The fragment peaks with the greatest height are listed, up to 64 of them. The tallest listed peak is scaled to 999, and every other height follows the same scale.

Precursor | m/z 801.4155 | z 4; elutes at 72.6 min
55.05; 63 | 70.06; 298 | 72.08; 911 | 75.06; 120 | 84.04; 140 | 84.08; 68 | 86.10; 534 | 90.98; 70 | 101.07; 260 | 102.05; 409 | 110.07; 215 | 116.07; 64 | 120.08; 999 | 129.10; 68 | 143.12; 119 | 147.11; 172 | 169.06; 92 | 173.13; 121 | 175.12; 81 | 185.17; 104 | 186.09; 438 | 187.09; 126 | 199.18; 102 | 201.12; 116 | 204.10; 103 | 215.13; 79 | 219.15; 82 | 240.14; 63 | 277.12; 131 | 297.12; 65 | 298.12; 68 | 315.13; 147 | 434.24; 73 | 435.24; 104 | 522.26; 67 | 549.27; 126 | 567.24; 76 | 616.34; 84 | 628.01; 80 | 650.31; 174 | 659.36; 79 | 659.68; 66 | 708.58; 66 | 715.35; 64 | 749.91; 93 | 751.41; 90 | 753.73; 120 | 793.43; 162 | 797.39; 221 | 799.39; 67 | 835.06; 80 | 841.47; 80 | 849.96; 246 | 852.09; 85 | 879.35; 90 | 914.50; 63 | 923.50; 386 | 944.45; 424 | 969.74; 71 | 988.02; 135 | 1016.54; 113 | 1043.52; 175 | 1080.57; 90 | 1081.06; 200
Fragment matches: y(1) +K at 147.11, y(3) +WT at 434.24, y(4) +D at 549.27, y(5) +T at 650.31, y(6) +F at 797.39, y(7) +F at 944.45, y(8) +V at 1043.52, y(8)^2 at 522.26, b(2) +TV at 201.12, b(8) at 751.41, b(15)^2 at 749.91, b(16)^2 +S at 793.43, b(17)^2 +L at 849.96, b(18)^2 +F at 923.50, b(19)^2 +E at 988.02, b(20)^2 +G at 1016.54, b(21)^2 +Q at 1080.57, b(22)^3 +V at 753.73, y(2)-17^2 at 116.07, b(18)-18^2 at 914.50, a(2) at 173.13, int(GQ) at 186.09, int(FE) at 277.12, int(EGQ-18) at 297.12, int(EGQ) at 315.13, Imm-P at 70.06, Imm-V at 72.08, Imm-E-18 at 84.04, Imm-K-17 at 84.08, Imm-L/I at 86.10, Imm-Q at 101.07, Imm-E at 102.05, Imm-H at 110.07, Imm-F at 120.08, b(21)^2 iso1 at 1081.06
Peptide: TVVHGGSLIPHPFGVSLFEGQVFFTDWTK - 99%
PTMs: none | Molecular formula: C153H220N36O40 | Matched intensity: 77% | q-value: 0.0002 | Stretches of unproven order: T1-V2, V3-L8, I9-V15, W27-T28

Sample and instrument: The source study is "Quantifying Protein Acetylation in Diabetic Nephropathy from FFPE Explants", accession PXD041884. Species sampled: Homo sapiens. Digested with trypsin. The peptide ions were fragmented by CID; the mass spectrometer was 6550 iFunnel Q-TOF LC/MS.